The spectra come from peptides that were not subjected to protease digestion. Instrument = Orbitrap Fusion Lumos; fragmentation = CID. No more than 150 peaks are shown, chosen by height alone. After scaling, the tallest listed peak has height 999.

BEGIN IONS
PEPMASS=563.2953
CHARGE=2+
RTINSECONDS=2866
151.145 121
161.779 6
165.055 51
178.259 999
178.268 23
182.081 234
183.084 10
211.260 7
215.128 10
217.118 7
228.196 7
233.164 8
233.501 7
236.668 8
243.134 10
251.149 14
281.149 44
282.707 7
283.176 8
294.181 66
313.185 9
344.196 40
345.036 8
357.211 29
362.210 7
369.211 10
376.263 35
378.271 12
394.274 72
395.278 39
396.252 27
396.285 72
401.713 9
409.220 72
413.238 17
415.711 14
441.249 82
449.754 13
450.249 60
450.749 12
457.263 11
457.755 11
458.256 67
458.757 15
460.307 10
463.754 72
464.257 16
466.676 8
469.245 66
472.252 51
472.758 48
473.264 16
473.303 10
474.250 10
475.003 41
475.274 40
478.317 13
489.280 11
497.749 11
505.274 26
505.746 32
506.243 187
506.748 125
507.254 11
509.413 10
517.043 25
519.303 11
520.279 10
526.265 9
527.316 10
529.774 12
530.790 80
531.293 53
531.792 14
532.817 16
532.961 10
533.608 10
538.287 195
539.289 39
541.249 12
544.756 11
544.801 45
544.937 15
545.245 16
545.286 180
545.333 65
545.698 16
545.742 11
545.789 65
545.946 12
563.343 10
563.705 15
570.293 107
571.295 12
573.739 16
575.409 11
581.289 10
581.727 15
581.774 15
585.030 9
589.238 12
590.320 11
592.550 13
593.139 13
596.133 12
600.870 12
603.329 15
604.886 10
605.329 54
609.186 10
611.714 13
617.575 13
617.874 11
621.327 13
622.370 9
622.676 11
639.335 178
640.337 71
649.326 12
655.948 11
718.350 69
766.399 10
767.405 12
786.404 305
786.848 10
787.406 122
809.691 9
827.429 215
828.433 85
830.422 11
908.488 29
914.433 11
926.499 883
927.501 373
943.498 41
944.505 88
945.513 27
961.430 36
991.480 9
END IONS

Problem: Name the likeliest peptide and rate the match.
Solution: EPIFTKEVY (confidence 0.99)

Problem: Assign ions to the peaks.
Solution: y1 (182.081), y1 iso1 (183.084), y2 (281.149), int IFT-18 (344.196), int KEV (357.211), int IFT (362.210), y7^2 (450.249), y7^2 iso1 (450.749), b8-18^2 (463.754), b8-18^2 iso1 (464.257), b4-18 (469.245), y4-18 (520.279), y4 (538.287), y4 iso1 (539.289), b5-18 (570.293), b5-18 iso1 (571.295), y5-18 (621.327), y5 (639.335), y5 iso1 (640.337), y6 (786.404), y6 iso1 (787.406), b7-18 (827.429), b7-18 iso1 (828.433), b8-18 (926.499), b8-18 iso1 (927.501), b8 (944.505), b8 iso1 (945.513)

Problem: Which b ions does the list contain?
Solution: b8.

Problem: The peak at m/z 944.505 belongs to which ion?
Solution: What appears at m/z 944.505 is b8, namely the first 8 residues (EPIFTKEV), charge 1+.

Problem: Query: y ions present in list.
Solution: y1, y2, y4, y5, y6 and y7.

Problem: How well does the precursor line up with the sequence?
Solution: The error is +0.6 ppm relative to the theoretical m/z of 563.2950.